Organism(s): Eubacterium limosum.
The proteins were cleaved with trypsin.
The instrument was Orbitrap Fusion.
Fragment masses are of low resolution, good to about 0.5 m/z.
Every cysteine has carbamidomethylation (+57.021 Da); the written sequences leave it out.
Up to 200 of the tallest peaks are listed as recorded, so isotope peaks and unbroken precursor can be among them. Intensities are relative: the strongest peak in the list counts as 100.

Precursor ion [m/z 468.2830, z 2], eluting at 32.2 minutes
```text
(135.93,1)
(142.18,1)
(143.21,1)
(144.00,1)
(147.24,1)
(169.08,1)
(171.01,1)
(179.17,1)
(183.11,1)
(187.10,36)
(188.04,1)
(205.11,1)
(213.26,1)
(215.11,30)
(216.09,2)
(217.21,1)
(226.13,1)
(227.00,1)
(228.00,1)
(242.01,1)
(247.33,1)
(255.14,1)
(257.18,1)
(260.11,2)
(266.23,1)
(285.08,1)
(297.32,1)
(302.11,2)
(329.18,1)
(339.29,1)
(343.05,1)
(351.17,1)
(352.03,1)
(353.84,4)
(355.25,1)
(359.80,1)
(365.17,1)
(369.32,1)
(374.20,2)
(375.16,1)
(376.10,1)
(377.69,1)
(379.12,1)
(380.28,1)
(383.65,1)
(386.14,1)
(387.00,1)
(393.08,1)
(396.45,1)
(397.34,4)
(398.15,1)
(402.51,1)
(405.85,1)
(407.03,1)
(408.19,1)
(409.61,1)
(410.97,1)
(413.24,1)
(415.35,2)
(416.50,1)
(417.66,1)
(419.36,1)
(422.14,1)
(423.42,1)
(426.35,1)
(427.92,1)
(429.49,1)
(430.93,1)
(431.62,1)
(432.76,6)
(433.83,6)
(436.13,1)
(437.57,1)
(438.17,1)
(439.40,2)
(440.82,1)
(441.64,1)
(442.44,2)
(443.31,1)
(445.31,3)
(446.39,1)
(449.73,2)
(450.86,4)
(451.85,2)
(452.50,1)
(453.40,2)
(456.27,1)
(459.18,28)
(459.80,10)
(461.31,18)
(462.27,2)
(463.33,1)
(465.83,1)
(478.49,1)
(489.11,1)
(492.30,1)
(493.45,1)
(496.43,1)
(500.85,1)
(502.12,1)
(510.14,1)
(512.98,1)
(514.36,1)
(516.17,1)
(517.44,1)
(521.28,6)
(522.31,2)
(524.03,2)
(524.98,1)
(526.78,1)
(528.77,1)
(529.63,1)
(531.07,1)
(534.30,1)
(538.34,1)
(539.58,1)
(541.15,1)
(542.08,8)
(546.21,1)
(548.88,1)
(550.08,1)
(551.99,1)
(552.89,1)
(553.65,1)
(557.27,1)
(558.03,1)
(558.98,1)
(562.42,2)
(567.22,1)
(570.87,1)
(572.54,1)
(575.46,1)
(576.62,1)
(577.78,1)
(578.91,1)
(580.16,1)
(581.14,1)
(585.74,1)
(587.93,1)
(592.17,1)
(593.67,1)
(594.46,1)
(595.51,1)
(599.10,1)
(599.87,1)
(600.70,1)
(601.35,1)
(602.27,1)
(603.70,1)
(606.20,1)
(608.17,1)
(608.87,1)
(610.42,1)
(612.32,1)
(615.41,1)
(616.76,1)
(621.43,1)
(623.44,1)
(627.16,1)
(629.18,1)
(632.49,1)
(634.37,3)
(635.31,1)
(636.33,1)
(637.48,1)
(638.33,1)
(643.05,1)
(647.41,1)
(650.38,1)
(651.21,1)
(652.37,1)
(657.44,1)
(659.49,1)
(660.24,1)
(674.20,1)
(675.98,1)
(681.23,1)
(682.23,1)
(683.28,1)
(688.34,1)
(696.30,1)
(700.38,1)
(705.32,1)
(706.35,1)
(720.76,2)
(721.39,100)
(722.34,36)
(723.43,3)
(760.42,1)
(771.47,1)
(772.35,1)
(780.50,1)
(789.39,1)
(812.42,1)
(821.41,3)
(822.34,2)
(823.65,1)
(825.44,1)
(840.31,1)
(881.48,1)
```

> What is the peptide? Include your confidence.
TISLFNLK
Confidence: 0.99

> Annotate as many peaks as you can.
187.10 -> a2, 215.11 -> b2, 302.11 -> b3, 397.34 -> b4-H2O, 398.15 -> b4-H2O M+1, 459.18 -> p-H2O^2, 521.28 -> y4, 522.31 -> y4 M+1, 562.42 -> b5, 634.37 -> y5, 635.31 -> y5 M+1, 721.39 -> y6, 722.34 -> y6 M+1